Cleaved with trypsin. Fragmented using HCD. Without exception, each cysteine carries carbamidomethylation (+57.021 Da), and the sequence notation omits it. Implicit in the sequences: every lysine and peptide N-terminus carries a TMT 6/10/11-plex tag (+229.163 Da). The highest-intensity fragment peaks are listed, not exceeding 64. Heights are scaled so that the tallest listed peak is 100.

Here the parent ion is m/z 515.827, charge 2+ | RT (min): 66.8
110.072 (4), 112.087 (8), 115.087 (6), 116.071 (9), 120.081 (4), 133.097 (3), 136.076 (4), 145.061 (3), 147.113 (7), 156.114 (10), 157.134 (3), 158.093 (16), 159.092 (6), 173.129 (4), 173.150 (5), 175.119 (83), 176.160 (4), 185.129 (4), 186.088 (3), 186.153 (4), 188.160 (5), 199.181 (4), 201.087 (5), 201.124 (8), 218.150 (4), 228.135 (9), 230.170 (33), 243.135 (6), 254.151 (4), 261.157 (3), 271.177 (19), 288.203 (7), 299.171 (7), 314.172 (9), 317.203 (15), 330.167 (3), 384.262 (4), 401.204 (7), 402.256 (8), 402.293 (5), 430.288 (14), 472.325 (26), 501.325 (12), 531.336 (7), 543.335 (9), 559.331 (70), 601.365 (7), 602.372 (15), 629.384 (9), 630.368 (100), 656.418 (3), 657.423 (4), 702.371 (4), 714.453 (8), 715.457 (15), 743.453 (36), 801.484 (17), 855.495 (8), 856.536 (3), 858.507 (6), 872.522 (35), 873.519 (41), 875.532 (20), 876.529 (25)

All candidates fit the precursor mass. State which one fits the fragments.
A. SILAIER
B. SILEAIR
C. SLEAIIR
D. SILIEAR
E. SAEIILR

C. A count of matched b and y ions gives 6 for A, 8 for B, 11 for C, 6 for D and 7 for E.

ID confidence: 0.90
Ions assigned: b4+ 630.37, y1+ 175.12, b3+ 559.33, b5+ 743.45, whole tag 230.17, y4+ 472.33, y2-NH3+ 271.18, y1-NH3+ 158.09, a5+ 715.46, a4+ 602.37, b1+ 317.20, b2+ 430.29, int. LEA 314.17, y6+ 714.45, Imm-R-NH3 112.09, y2+ 288.20, a3+ 531.34, y5+ 601.37, int. LE 243.14, a2+ 402.29, int. EA 201.09, int. AI 185.13, y3-NH3+ 384.26, b6+ 856.54, int. AI-CO 157.13